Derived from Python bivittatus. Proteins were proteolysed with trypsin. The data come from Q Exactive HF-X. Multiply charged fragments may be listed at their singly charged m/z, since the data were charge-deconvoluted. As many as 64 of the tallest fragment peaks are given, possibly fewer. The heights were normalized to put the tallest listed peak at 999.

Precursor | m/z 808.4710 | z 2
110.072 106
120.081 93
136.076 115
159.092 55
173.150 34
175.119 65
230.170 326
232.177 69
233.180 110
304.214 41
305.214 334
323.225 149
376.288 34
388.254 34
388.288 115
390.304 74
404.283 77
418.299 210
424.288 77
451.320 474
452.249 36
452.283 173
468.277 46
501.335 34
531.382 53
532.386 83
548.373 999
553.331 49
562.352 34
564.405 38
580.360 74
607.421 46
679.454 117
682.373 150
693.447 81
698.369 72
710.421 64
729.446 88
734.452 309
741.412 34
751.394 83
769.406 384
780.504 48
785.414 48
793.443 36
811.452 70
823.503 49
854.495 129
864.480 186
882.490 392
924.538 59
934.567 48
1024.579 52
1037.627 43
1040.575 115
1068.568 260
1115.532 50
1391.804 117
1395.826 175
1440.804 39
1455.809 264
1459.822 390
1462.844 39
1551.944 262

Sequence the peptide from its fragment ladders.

The precursor appears at m/z 808.4710 with charge 2+; its neutral mass is 1614.927 Da.

y ions: C-terminus first, starting mass water plus a proton (19.018):
y1 451.320: +432.302 = K(+304.21)
y2 548.373: +97.053 = P
y3 734.452: +186.079 = W
y5 934.567: +200.115 = a mass that would fit L/I + S, or T + V
Going from the last y ion to the whole peptide (MH+): 681.37 = a gap of unknown composition

b series, N-terminal residue first, counted from a proton (1.007):
b1 452.283: +451.276 = F with the terminal +304.21
b2 553.331: +101.048 = T
b3 682.373: +129.042 = E
b4 769.406: +87.033 = S
b5 882.490: +113.084 = L/I
b6 1068.568: +186.078 = W
Remainder from the last b ion to MH+ minus water: 529.36 = a mass that would fit K(+304.21) + P

Matched peptide: [TMTpro]-FTESIWPK[TMTpro]. Calculated mass: 1614.927 Da. Telling L from I takes more than these masses.

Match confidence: very strong, 99%
Ion assignments: y1 = 451.320 | y2 = 548.373 | y3 = 734.452 | y5 = 934.567 | b1 = 452.283 | b2 = 553.331 | b3 = 682.373 | b4 = 769.406 | b5 = 882.490 | b6 = 1068.568 | b4-18 = 751.394 | b5-18 = 864.480 | a1 = 424.288 | a4 = 741.412 | a5 = 854.495 | a6 = 1040.575 | imm. F = 120.081 | imm. W = 159.092 | tag ion = 305.214